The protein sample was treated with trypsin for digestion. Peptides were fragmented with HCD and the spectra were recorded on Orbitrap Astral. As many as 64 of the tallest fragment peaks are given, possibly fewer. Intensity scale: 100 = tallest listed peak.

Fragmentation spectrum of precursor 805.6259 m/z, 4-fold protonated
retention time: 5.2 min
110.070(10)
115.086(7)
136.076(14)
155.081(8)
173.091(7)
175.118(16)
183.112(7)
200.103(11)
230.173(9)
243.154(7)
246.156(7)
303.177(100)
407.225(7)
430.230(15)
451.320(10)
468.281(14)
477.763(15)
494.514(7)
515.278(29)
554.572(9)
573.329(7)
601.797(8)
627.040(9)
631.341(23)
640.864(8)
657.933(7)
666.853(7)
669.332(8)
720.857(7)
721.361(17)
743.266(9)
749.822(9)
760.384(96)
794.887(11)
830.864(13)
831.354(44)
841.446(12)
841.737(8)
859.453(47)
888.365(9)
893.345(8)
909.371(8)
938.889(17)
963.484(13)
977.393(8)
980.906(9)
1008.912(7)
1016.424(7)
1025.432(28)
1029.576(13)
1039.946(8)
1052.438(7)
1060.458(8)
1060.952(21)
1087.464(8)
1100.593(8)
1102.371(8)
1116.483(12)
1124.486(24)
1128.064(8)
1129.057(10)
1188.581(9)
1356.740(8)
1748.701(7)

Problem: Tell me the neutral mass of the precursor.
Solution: Computed: 3218.474 Da. Method: (m/z − 1.00728) × 4.

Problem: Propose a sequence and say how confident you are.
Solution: [TMTpro]-YYEVLGAAATTDYNNNHEGREEDQR, 99%

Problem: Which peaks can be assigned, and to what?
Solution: 175.118 is y1, 303.177 is y2, 830.864 is y13(2+), 888.365 is y14(2+), 938.889 is y15(2+), 1060.458 is y18(2+), 1124.486 is y20(2+), 468.281 is b1, 631.341 is b2, 760.384 is b3, 859.453 is b4, 1029.576 is b6, 1100.593 is b7, 980.906 is y16-NH3(2+), 1016.424 is y17-NH3(2+), 1087.464 is y19-NH3(2+), 841.446 is b4-H2O, 155.081 is internal AT-H2O, 173.091 is internal AT, 200.103 is internal GAA, 110.070 is H immonium, 136.076 is Y immonium, 1060.952 is y18(2+) M+1